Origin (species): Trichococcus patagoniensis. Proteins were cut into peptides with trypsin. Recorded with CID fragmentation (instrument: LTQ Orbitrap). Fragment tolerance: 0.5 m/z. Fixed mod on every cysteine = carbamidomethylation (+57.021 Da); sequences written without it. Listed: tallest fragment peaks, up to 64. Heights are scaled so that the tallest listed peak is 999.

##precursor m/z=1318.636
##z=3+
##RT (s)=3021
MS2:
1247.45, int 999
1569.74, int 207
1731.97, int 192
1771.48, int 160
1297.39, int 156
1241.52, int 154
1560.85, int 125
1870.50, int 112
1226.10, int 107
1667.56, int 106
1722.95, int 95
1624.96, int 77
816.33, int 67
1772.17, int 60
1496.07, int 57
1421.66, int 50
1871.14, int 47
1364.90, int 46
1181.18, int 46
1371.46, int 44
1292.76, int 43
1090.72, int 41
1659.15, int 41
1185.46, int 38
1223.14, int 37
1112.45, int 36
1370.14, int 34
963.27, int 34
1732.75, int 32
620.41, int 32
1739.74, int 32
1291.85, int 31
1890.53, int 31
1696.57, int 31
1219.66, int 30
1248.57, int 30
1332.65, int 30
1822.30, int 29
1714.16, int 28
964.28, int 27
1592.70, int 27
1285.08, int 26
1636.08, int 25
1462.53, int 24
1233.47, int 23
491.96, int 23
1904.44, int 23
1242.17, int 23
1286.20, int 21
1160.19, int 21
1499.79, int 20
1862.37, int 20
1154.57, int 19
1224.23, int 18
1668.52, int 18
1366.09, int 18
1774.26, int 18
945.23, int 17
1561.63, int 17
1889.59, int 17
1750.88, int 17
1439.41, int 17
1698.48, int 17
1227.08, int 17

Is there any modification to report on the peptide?
Yes. Mods: oxidation on M26 and oxidation on M28.

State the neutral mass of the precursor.
Mass (neutral) 3952.886 Da, computed as (m/z − 1.00728) × 3.

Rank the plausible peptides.
* TLPTPMMNIINGGSHADNSIDFQEFM(ox)IM(ox)PVGAPTFK (0.99)

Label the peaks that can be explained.
ion	m/z
y6	620.41
y8	816.33
b21^2	1090.72
b10	1112.45
y20^2	1160.19
y34-18^3	1241.52
y34^3	1247.45
y35^3	1285.08
b24^2	1292.76
y25^2	1364.90
y26^2	1421.66
b27^2	1496.07
y13	1499.79
b28-18^2	1560.85
b28^2	1569.74
b30^2	1667.56
b31^2	1696.57
y31^2 or b32-18^2	1722.95
b32^2	1731.97
b17	1750.88
y32^2 or b33-18^2	1771.48
y34^2	1870.50
b35^2	1904.44

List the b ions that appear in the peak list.
b10, b17, b21, b24, b27, b28, b30, b31, b32 and b35.

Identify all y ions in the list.
y6, y8, y13, y20, y25, y26, y34 and y35.

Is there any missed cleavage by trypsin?
None.